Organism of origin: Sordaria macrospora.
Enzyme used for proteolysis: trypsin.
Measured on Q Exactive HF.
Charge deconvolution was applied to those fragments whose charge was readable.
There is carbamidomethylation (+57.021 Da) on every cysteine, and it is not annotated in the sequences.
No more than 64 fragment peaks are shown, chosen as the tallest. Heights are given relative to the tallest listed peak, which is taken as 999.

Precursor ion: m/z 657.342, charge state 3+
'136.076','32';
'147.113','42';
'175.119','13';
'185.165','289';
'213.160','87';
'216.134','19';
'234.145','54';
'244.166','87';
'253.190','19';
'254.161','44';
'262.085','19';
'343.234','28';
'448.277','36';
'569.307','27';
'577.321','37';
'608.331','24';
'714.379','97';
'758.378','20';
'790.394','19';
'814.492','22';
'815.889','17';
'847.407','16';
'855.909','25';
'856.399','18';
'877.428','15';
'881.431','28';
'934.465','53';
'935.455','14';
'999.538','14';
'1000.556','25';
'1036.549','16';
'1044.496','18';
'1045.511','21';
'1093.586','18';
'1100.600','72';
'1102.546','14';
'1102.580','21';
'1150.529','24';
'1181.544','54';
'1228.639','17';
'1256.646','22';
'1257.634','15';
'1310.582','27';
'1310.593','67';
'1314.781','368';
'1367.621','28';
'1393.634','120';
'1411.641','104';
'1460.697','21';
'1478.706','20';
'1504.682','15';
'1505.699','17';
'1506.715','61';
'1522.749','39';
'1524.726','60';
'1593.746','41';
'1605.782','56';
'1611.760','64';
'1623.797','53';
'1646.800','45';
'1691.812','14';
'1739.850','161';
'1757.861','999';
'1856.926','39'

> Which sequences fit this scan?
LVPRPWASEGYHETISK, probability 99%

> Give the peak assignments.
136.076 (imm. Y), 147.113 (y_1), 185.165 (a_2), 213.160 (b_2), 216.134 (y_2-H2O), 234.145 (y_2), 254.161 (internal PR), 448.277 (y_4), 577.321 (y_5), 608.331 (internal PRPWA), 714.379 (y_6), 934.465 (y_8), 1036.549 (b_9), 1093.586 (b_10), 1150.529 (y_10), 1256.646 (b_11), 1522.749 (b_13), 1605.782 (b_14-H2O), 1623.797 (b_14), 1739.850 (y_15-H2O), 1757.861 (y_15), 1856.926 (y_16)

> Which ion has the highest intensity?
m/z 1757.861 is identified as y_15, representing the last 15 residues (PRPWASEGYHETISK), charge 1+.

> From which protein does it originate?
SAC domain-containing protein (SMACR_01583, A0A8S9A2D9), residues 656 to 672.

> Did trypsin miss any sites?
No missed sites.

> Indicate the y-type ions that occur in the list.
y1, y2, y4, y5, y6, y8, y10, y15 and y16.